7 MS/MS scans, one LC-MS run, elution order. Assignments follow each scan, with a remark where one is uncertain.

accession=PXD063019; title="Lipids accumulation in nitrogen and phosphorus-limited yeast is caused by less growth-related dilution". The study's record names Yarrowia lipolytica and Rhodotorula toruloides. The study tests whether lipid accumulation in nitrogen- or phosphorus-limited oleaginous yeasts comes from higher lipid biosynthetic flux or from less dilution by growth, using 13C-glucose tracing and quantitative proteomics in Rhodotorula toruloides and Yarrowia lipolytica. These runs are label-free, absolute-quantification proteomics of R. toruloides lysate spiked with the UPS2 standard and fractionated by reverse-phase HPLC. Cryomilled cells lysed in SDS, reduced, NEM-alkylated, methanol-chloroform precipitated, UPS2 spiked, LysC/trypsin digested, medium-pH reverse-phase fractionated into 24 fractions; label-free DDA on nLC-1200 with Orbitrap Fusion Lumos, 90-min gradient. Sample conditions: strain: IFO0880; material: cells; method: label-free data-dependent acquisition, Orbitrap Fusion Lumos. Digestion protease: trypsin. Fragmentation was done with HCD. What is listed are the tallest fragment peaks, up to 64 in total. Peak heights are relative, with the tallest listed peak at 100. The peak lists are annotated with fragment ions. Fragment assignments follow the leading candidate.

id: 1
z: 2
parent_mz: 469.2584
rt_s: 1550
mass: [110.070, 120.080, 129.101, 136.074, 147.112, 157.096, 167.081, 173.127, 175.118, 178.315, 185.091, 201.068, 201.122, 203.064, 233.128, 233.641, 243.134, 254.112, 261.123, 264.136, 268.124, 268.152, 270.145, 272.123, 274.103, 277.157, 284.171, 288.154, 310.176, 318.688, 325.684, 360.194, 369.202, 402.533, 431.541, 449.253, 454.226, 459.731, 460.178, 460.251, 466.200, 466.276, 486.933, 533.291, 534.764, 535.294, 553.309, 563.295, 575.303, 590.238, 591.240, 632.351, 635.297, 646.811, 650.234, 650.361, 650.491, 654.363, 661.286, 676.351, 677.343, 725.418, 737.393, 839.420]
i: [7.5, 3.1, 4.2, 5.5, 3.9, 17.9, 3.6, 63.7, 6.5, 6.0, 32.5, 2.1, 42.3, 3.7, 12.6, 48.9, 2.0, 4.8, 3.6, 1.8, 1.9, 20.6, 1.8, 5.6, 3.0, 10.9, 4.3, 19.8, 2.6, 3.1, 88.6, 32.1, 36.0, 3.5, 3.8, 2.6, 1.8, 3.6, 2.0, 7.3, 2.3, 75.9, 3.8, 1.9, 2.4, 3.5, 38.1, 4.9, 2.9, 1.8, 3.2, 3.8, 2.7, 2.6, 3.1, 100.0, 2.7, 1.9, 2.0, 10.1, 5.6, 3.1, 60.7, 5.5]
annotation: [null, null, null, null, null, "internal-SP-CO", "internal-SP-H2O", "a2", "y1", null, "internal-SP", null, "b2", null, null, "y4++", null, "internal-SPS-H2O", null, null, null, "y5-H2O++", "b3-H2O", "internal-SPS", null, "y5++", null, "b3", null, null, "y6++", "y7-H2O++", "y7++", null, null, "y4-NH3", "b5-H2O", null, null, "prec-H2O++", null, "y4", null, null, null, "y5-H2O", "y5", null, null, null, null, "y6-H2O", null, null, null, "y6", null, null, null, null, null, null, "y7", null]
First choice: SLSPSPPPR - probable, 85%

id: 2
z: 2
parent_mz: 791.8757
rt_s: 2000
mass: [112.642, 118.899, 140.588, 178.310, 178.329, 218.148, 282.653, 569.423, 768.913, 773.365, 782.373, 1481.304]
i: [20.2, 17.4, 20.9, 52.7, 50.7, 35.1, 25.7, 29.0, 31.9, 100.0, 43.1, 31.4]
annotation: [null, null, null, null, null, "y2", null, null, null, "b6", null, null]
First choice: RRSDEESQETFAK - possible, 50%

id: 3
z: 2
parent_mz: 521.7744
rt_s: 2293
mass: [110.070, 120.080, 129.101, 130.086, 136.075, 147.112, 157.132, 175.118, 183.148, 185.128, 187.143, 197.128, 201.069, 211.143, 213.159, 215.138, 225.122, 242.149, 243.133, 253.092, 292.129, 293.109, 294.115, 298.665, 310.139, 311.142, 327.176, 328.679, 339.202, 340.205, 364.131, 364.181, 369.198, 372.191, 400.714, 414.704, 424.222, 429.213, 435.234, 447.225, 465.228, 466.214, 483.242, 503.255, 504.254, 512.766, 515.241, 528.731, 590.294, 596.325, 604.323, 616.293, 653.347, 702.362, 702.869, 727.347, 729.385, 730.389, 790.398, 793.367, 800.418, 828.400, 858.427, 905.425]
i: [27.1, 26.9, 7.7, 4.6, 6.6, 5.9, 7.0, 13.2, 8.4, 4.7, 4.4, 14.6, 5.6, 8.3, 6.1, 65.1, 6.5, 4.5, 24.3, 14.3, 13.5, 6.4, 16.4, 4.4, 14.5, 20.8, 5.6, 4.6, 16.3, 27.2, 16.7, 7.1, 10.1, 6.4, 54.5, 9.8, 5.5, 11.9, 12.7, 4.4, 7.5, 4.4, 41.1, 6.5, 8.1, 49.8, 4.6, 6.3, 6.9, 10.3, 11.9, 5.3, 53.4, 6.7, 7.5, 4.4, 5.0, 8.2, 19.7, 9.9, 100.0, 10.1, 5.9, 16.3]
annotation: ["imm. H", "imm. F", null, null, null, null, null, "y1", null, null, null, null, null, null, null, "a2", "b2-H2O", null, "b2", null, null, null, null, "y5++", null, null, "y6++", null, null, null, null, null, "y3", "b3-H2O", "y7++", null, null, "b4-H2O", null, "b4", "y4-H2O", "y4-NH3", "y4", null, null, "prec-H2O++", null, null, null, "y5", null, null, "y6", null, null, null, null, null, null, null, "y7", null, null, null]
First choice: EIFGINGHR - probable, 95%

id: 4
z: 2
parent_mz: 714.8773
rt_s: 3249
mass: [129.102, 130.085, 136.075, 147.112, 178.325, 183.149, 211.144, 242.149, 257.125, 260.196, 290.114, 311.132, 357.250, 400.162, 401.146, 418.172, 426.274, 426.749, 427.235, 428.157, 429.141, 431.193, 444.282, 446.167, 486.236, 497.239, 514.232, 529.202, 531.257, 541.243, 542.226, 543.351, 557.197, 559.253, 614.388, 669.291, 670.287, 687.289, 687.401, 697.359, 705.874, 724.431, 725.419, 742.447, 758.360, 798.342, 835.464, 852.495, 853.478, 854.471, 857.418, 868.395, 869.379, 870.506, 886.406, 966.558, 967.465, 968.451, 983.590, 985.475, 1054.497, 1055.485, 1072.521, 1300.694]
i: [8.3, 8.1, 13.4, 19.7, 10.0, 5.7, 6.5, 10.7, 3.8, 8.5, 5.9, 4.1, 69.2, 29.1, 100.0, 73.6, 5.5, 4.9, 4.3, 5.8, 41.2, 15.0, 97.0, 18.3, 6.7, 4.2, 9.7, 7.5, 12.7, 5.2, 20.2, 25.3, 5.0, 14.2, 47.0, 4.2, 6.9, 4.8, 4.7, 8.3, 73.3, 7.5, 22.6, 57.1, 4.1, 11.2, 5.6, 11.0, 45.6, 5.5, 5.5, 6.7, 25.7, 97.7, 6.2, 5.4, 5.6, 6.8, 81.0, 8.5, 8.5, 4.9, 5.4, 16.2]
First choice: no peptide assigned

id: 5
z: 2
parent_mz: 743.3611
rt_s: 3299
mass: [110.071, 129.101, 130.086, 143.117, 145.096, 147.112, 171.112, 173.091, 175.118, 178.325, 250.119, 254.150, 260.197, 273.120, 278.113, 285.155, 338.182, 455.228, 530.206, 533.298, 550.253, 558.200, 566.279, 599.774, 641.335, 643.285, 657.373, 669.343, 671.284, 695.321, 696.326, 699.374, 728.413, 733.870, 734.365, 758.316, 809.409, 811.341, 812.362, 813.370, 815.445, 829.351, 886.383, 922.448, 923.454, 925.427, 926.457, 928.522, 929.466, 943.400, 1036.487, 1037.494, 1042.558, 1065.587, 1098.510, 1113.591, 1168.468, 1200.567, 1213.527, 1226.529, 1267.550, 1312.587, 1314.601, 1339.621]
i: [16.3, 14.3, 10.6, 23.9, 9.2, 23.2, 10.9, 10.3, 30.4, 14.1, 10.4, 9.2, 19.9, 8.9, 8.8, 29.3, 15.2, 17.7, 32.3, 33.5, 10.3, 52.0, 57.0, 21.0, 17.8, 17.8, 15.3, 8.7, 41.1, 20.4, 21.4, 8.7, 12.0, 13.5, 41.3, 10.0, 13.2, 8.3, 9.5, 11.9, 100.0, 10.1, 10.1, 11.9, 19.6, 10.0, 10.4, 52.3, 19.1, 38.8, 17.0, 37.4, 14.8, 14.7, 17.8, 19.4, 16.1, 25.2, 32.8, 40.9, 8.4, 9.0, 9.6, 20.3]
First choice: unidentified

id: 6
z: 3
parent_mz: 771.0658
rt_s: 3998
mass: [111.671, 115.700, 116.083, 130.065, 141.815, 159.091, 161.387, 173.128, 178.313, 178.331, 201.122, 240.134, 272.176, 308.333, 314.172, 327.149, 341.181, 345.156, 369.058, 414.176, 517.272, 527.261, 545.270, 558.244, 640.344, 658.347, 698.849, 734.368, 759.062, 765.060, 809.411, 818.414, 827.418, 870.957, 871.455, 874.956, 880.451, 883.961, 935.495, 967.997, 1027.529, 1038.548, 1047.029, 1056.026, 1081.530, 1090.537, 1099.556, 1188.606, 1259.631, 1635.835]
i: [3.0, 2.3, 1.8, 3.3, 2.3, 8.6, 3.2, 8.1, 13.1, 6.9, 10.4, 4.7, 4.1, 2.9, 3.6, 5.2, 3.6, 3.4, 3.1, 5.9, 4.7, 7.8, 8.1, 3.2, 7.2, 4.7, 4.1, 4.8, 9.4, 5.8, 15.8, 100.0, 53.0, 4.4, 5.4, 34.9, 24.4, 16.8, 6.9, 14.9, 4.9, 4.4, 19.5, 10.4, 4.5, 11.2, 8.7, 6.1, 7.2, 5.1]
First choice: unidentified

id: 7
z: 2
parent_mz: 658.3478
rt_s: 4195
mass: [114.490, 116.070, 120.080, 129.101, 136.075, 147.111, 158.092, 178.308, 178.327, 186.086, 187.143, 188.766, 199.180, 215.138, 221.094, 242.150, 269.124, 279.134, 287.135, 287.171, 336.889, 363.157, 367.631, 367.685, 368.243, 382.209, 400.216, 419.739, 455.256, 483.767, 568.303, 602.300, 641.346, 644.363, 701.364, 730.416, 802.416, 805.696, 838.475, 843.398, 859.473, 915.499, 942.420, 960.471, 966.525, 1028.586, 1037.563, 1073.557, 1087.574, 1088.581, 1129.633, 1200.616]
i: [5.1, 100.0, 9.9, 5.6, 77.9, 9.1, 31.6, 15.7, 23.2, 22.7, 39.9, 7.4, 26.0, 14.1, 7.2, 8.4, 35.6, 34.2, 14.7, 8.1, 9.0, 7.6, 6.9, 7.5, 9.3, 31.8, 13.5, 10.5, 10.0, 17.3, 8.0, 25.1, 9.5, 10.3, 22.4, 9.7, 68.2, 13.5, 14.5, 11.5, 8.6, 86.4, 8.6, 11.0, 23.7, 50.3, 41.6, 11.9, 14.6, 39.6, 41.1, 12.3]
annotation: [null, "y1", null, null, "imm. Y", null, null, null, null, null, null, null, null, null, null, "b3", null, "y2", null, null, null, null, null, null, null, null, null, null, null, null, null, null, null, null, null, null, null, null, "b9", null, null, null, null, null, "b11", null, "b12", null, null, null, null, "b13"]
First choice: LGAVESPLAAGAYP - probable, 85%